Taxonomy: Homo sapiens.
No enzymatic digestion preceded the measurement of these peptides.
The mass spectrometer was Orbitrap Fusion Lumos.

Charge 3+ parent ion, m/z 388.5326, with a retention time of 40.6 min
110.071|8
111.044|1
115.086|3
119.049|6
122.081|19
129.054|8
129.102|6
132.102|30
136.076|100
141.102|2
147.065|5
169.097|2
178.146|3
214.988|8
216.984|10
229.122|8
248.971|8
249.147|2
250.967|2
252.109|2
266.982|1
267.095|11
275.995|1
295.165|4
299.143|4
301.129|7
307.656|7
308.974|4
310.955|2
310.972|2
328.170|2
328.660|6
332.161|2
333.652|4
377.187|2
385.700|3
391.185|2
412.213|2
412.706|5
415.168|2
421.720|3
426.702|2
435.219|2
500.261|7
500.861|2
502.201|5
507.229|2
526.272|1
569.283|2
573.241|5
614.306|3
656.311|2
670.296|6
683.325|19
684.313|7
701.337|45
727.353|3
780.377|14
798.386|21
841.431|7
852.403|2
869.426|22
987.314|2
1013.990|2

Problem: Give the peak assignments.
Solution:
  132.102 y1 +L
  295.165 y2 +Y
  500.261 b4
  614.306 b5 +N
  307.656 b5++
  701.337 b6 +S
  798.386 b7 +P
  869.426 b8 +A
  435.219 b8++
  299.143 b5-NH3++
  683.325 b6-H2O
  684.313 b6-NH3
  780.377 b7-H2O
  391.185 b7-NH3++
  852.403 b8-NH3
  426.702 b8-NH3++
  841.431 a8
  141.102 internal PA-CO
  169.097 internal PA
  252.109 internal HN
  301.129 internal YH
  332.161 internal PAY
  502.201 internal YHNS
  110.071 H immonium
  136.076 Y immonium

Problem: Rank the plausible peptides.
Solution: KAYHNSPAYL (0.99)

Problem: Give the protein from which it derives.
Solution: SWI/SNF-related matrix-associated actin-dependent regulator of chromatin subfamily E member 1 (SMARCE1, Q969G3), residues 131 to 140.

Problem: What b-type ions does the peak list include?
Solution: b4, b5, b6, b7 and b8.

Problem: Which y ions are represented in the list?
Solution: y1 and y2.

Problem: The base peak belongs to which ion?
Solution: Peak m/z 136.076 -> Y immonium: the immonium ion of tyrosine.